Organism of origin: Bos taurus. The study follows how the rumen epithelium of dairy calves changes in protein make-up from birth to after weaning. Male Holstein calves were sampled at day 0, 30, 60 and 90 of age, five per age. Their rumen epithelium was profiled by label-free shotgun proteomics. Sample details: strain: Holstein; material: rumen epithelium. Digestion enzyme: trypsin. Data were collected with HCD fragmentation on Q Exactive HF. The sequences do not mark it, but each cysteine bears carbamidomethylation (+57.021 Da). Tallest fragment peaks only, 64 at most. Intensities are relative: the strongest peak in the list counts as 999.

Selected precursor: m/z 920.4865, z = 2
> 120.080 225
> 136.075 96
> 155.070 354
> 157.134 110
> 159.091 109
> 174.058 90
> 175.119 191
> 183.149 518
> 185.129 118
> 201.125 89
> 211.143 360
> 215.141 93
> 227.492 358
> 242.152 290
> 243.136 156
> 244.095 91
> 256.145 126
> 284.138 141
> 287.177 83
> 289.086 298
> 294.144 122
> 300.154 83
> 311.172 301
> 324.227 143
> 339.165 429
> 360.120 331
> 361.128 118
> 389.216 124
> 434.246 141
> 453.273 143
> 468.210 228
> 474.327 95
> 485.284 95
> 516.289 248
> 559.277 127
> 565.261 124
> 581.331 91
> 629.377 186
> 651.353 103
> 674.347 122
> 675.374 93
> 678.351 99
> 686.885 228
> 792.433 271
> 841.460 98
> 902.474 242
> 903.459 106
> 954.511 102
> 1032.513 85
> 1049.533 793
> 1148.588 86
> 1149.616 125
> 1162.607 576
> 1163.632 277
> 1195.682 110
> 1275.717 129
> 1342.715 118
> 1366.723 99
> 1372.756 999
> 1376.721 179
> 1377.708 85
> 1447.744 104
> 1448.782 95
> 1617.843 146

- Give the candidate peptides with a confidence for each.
  [Gln->pyro-Glu]-QNLEPLLEQYINNLR (prob. 99%)

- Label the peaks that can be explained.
  y1: 175.119
y4: 516.289
y5: 629.377
y6: 792.433
y8: 1049.533
y9: 1162.607
y10: 1275.717
y11: 1372.756
y11 2+: 686.885
b3: 339.165
b4: 468.210
b5: 565.261
b6: 678.351
y8-NH3: 1032.513
b8-H2O: 902.474
b8-NH3: 903.459
a3: 311.172
int. PL-CO: 183.149
int. PL: 211.143
int. LE-CO: 215.141
int. LE: 243.136
int. PLL: 324.227
int. LEPL: 453.273
int. PLLEQ: 581.331
immonium Y: 136.075